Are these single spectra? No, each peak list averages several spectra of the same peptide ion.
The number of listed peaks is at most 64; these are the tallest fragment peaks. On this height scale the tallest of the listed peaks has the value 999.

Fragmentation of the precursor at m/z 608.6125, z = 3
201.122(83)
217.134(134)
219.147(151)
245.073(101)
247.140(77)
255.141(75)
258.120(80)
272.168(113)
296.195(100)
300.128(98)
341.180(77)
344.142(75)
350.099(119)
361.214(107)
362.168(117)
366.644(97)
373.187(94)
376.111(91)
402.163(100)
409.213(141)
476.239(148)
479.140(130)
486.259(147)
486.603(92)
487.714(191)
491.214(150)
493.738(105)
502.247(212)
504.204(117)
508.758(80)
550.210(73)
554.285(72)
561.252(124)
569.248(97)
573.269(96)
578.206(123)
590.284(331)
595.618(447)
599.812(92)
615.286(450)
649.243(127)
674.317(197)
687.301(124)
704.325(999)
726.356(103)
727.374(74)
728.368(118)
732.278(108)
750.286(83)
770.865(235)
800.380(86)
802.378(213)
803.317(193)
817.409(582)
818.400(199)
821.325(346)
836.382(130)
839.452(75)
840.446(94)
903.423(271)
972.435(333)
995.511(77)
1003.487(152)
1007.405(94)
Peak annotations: 704.325 is y6, 817.409 is y7, 821.325 is b8, 590.284 is y5, 502.247 is y8^2+, 818.400 is y7 13C, 803.317 is b8-H2O, 1003.487 is y8, 476.239 is y4, 409.213 is y7^2+, 479.140 is b4, 649.243 is b6, 687.301 is y6-NH3, 578.206 is b5, 350.099 is b3, 732.278 is b7-H2O, 361.214 is y3, 493.738 is y8-NH3^2+, 245.073 is DE internal, 1007.405 is b9, 800.380 is y7-NH3, 750.286 is b7, 258.120 is AW internal, 344.142 is DEV internal, 550.210 is a5
Call: M[Oxidation]SDEVATAWLNNN[Deamidated]SVR
Reliability: high
Modified residues: oxidation on M1 and deamidation on N13
Calculated mass: 1822.8156 Da
Bond coverage: 11 of 15

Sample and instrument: The specimen is from Zea mays. Fragmentation was carried out by CID.